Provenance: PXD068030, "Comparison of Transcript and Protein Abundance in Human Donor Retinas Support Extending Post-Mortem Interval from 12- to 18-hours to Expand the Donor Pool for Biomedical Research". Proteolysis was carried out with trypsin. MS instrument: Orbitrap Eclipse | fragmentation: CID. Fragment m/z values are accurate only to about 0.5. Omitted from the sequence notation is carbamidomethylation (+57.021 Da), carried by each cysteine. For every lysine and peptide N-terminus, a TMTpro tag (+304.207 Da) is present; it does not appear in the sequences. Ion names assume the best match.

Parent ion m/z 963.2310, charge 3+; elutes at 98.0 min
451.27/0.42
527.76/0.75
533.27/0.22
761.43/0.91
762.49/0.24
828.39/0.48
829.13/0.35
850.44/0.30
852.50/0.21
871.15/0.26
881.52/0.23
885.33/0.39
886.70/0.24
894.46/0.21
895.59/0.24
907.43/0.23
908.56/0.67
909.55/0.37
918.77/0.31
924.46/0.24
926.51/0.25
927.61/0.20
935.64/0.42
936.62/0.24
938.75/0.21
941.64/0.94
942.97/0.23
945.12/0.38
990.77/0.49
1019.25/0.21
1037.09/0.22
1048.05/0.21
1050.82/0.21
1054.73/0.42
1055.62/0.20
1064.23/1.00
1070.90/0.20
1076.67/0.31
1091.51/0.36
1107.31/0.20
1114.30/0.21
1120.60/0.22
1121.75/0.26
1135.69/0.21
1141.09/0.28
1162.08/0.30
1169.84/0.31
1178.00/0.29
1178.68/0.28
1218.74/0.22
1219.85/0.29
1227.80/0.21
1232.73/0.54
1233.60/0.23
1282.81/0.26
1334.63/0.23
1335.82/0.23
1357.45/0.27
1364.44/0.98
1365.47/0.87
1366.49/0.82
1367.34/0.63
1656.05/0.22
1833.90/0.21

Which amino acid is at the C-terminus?
The residue is lysine (K).

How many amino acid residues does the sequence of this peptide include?
Number of residues: 17.

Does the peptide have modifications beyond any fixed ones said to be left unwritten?
No, none to report.

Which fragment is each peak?
451.27 y1 +K | 1054.73 y4 +GKN | 1169.84 y5 +D | 1282.81 y6 +L | 1656.05 y9 +PYL | 828.39 y9^2 | 885.33 y10^2 +L | 990.77 y12^2 +PN | 1064.23 y13^2 +F | 1121.75 y14^2 +D | 1178.68 y15^2 +L | 533.27 b2 +LD | 761.43 b4 +LD | 908.56 b5 +F | 1232.73 b8 +PNL | 1833.90 b13 | 1162.08 b15^2 +GK | 762.49 b4 iso1 | 909.55 b5 iso1 | 1055.62 y4 iso1 | 1233.60 b8 iso1

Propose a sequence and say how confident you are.
LDLDFPNLPYLLDGKNK
Confidence in the match: 0.99

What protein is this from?
Glutathione S-transferase Mu 3 (GSTM3, P21266), residues 57 to 73.